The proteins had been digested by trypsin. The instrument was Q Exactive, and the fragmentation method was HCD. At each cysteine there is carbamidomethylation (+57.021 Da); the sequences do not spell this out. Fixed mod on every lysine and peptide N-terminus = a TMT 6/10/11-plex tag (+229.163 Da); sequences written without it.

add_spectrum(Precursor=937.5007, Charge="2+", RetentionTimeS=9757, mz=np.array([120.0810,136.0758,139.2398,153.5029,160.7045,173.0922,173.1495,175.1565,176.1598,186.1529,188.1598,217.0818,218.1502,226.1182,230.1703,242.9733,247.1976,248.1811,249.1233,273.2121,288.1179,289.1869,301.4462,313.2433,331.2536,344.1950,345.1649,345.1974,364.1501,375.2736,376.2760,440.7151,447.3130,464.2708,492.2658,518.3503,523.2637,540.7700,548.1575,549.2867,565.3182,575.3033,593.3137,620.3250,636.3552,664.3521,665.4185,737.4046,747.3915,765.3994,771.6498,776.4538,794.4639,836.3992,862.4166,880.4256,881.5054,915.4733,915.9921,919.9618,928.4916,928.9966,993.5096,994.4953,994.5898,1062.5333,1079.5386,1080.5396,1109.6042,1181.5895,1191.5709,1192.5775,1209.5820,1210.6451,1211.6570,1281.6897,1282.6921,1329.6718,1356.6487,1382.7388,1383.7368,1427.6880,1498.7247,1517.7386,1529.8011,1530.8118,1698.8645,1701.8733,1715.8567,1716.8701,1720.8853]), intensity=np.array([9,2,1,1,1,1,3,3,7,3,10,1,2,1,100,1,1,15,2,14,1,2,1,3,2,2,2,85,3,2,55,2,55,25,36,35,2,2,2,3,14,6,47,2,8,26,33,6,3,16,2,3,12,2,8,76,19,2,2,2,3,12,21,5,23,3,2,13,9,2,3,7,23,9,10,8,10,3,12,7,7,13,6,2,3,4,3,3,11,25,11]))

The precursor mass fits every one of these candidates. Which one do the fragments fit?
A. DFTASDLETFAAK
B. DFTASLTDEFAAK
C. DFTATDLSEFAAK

C: DFTATDLSEFAAK.

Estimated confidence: 0.99
Marked peaks: {"376.2760": "y1", "447.3130": "y2", "518.3503": "y3", "665.4185": "y4", "794.4639": "y5", "1109.6042": "y8", "1210.6451": "y9", "1281.6897": "y10", "1382.7388": "y11", "1529.8011": "y12", "345.1974": "b1", "492.2658": "b2", "593.3137": "b3", "664.3521": "b4", "765.3994": "b5", "880.4256": "b6", "993.5096": "b7", "1080.5396": "b8", "1209.5820": "b9", "1356.6487": "b10", "1427.6880": "b11", "1498.7247": "b12", "776.4538": "y5-H2O", "575.3033": "b3-H2O", "747.3915": "b5-H2O", "862.4166": "b6-H2O", "1062.5333": "b8-H2O", "1191.5709": "b9-H2O", "464.2708": "a2", "565.3182": "a3", "636.3552": "a4", "737.4046": "a5", "1181.5895": "a9", "928.4916": "p-H2O(2+)", "928.9966": "p-NH3(2+)", "173.0922": "TA internal", "217.0818": "TD internal", "249.1233": "FT internal", "288.1179": "ATD internal", "364.1501": "SEF internal", "120.0810": "immonium F", "230.1703": "cleaved tag", "1211.6570": "y9 isotope", "1282.6921": "y10 isotope", "1383.7368": "y11 isotope", "1530.8118": "y12 isotope"}